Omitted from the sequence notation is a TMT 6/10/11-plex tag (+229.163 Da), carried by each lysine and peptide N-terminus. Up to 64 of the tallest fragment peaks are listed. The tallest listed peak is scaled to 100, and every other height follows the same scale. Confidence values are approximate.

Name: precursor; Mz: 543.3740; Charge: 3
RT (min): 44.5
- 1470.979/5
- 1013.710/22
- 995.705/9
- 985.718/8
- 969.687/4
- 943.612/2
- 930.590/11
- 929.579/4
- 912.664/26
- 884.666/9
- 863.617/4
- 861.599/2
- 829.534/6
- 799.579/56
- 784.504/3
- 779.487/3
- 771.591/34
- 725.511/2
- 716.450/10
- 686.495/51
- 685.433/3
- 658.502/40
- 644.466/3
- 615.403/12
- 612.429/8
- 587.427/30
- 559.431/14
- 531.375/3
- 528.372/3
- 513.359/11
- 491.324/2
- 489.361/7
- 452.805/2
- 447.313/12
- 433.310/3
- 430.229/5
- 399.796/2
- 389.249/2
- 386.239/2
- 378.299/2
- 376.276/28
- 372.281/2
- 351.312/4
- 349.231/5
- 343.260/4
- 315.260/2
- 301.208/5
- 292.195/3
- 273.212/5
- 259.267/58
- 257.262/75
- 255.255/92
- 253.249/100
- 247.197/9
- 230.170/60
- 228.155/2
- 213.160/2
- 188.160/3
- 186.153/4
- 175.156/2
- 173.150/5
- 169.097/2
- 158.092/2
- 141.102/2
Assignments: tag ion = 230.170 | y_1 = 376.276 | y_2 = 447.313 | a_1 = 559.431 | b_1 = 587.427 | y_4 = 615.403 | a_2 = 658.502 | b_2 = 686.495 | y_5 = 716.450 | a_3 = 771.591 | b_3 = 799.579 | y_6 = 829.534 | a_4 = 884.666 | b_4 = 912.664 | a_5 = 985.718 | b_5-H2O = 995.705 | b_5 = 1013.710
Candidate: KVIITAPAK - confident, 99%
Modified residues: only the fixed ones | Chemical formula: C68[13C]12H141N14[15N]3O17 | Calculated mass: 1627.1005 Da | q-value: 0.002 | Neutral mass: 1627.100 Da | Order not fixed by the main ion series: A6-P7
Looks chimeric with: AVIVLQGR (2+), giving b_3 = 513.359 | b_4 = 612.429 | y_6 = 685.433 | b_5 = 725.511 | y_7 = 784.504

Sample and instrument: Species sampled: Lathyrus oleraceus subsp. oleraceus. Sample conditions: material: seed protein isolate. Cleavage enzyme: trypsin. What were the spectra measured on? Q Exactive.